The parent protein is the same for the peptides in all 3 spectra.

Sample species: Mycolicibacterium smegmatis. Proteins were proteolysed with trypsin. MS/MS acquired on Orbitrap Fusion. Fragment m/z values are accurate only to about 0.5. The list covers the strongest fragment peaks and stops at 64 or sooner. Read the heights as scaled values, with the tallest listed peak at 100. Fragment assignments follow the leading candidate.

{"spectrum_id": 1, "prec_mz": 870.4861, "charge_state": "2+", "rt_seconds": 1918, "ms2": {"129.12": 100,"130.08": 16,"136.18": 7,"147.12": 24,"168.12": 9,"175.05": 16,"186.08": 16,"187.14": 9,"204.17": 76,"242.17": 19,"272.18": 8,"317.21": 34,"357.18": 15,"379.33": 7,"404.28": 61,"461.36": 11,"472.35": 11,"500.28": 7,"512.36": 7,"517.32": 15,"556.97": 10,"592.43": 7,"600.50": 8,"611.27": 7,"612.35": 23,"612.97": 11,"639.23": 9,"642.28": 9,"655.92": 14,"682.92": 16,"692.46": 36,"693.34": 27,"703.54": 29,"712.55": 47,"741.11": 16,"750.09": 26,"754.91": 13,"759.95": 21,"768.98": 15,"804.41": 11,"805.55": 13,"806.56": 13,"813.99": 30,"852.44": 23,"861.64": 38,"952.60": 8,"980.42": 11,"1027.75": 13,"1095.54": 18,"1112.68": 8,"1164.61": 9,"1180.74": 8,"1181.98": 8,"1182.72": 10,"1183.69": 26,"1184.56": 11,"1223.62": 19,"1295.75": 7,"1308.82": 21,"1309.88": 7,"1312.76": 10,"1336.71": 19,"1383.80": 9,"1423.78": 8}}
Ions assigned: {"y1": 147.12, "y2": 204.17, "y3": 317.21, "y4": 404.28, "y5": 517.32, "y11": 1183.69, "y11++": 592.43, "y12": 1312.76, "y13": 1383.80, "y13++": 692.46, "y14++": 750.09, "y15++": 813.99, "b2": 242.17, "b3": 357.18, "b10": 1095.54, "b11": 1223.62, "b11++": 612.35, "b12": 1336.71, "b13": 1423.78, "b13++": 712.55, "b14++": 768.98, "y1-H2O": 129.12, "y2-H2O": 186.08, "y5-NH3": 500.28, "y12-NH3": 1295.75, "b8-NH3": 852.44, "p-H2O++": 861.64, "y11 M+1": 1184.56}
Sequence: IKDAEGVRPEQISLGK - 99%

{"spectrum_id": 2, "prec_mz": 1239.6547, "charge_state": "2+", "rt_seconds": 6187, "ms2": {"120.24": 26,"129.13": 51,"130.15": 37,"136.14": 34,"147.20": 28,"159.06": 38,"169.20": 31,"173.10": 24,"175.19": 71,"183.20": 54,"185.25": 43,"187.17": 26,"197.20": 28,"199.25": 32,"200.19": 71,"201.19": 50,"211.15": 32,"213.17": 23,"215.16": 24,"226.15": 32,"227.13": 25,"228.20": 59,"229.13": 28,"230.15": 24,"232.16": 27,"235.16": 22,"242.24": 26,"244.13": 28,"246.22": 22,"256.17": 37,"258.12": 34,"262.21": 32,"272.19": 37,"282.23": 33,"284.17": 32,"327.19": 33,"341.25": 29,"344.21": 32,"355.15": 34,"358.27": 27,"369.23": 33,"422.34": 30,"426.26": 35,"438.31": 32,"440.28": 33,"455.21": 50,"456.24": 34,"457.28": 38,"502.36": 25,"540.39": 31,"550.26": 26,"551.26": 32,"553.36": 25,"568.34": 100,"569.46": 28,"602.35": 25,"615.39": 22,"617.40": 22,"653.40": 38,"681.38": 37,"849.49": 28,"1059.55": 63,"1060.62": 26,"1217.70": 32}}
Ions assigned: {"y1": 175.19, "y2": 246.22, "y5": 602.35, "y7": 849.49, "y9": 1059.55, "y11": 1217.70, "b2": 211.15, "b3": 282.23, "b4": 369.23, "b5": 440.28, "b6": 568.34, "b7": 681.38, "y2-H2O": 228.20, "y3-NH3": 358.27, "b5-H2O": 422.34, "b6-H2O": 550.26, "b6-NH3": 551.26, "a2": 183.20, "a4": 341.25, "a7": 653.40, "b6 M+1": 569.46, "y9 M+1": 1060.62}
Sequence: LPASAQLPLAEGLSAPLSC[+57.0215]LNEAR - 99%

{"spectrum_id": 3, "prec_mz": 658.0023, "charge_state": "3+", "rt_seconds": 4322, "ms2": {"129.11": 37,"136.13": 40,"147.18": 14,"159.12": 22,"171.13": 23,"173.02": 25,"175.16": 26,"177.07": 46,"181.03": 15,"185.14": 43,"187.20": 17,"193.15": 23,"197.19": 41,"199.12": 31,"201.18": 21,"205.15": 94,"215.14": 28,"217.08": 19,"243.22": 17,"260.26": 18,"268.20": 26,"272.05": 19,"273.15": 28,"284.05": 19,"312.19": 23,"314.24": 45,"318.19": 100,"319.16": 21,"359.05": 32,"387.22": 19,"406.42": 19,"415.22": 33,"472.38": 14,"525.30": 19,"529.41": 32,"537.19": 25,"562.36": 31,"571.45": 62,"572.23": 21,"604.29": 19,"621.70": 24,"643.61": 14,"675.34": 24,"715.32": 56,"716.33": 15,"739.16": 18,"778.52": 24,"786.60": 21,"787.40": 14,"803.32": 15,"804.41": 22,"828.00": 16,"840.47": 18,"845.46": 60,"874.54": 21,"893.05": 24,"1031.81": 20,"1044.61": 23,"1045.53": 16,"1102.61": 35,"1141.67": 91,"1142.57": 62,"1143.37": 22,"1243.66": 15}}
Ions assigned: {"y1": 175.16, "y2": 312.19, "y7": 840.47, "y9": 1044.61, "y10": 1141.67, "y10++": 571.45, "y11++": 621.70, "y11+++": 415.22, "y14++": 778.52, "y15++": 828.00, "b2": 205.15, "b3": 318.19, "b2-H2O": 187.20, "a2": 177.07, "y9 M+1": 1045.53, "y10 M+1": 1142.57}
Sequence: GFLVPTDTPGFTANEIHR - 99%

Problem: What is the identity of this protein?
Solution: Acyl CoA dehydrogenase (MSMEI_6506, I7GBF0).

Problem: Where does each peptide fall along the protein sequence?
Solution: GFLVPTDTPGFTANEIHR (196-213), LPASAQLPLAEGLSAPLSCLNEAR (232-255), IKDAEGVRPEQISLGK (317-332).

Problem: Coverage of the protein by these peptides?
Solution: 15% of the protein: 58 of 397 residues.